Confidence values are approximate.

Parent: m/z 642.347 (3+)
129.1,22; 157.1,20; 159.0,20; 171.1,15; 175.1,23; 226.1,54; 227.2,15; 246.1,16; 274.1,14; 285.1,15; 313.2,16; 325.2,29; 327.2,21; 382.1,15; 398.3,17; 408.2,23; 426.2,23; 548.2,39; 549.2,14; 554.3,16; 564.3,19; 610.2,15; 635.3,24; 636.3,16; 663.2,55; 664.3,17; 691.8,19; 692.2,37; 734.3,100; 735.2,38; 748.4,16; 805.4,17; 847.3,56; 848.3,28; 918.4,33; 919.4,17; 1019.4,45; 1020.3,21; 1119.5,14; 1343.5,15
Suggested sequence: GVLGVGVPQVTAIADC[Carbamidomethyl]AAAR, 99%
PTMs: carbamidomethylation on C16
Elemental formula: C82H141N25O26S
Calculated monoisotopic mass: 1924.0200 Da
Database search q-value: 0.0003
Taxon: Trichodesmium erythraeum
Precursor neutral mass: 1924.019 Da
Order taken from the database: G1-V2, L3-G4, G6-V7, P8-V10, C16-A17
Peak annotations:
129.1 a2
157.1 b2
159.0 y3 2+
175.1 y1
246.1 y2
327.2 b4
398.3 a5
408.2 b5-H2O
426.2 b5
548.2 y5
549.2 y5 M+1
554.3 a7
564.3 b7-H2O
663.2 y6
664.3 y6 M+1
734.3 y7
735.2 y7 M+1
847.3 y8
848.3 y8 M+1
918.4 y9
919.4 y9 M+1
1019.4 y10
1020.3 y10 M+1
1343.5 y13

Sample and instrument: The sample was sourced from Trichodesmium erythraeum IMS101. Conditions of this sample: strain: IMS101. Proteins were subjected to digestion with trypsin. The instrument was Orbitrap Fusion. Fragment tolerance: 0.5 m/z.